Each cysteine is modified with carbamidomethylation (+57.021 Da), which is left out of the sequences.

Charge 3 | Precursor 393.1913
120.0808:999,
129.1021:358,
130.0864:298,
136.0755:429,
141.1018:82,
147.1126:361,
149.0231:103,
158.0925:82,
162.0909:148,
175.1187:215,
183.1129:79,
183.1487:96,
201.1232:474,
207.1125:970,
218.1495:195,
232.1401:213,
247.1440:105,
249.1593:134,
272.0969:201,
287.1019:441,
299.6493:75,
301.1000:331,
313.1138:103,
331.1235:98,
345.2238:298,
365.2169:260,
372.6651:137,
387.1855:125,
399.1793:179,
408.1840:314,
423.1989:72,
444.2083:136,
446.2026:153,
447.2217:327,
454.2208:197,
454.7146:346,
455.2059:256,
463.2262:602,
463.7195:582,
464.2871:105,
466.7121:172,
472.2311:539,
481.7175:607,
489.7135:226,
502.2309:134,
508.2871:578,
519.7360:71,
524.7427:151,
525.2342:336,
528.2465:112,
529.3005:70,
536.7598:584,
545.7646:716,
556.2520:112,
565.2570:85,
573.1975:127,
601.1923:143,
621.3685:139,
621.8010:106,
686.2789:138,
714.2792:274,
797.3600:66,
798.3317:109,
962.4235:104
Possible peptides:
1) SFQAELVFAK and a calcium ion in place of two protons (+37.947 Da), position not fixed by the fragments (0.90)
Fragment ions:
mz,ion
120.0808,imm. F
207.1125,a2
545.7646,y9(2+)
463.2262,y8-H2O(2+)
536.7598,y9-H2O(2+)
463.7195,y8-NH3(2+)
472.2311,y8(2+)
201.1232,y2-NH3
147.1126,y1
129.1021,y1-H2O
130.0864,y1-NH3
714.2792,b6
365.2169,y3
218.1495,y2
601.1923,b5
686.2789,a6
573.1975,a5
387.1855,prec-H2O(3+)
247.1440,int. VF
464.2871,y4
183.1129,y3(2+)

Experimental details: The sample originates from Marchantia polymorpha. The sample: run type: fraction series; material: thallus with rhizoids; pooled conditions: Tak-1, Tak-2, Mpfer-1, Mpmri-1; extract: strong cation exchange fractionation; fraction: SCX fraction 7. The protease used was trypsin. For these measurements the instrument was Q Exactive Plus and fragmentation was done by HCD.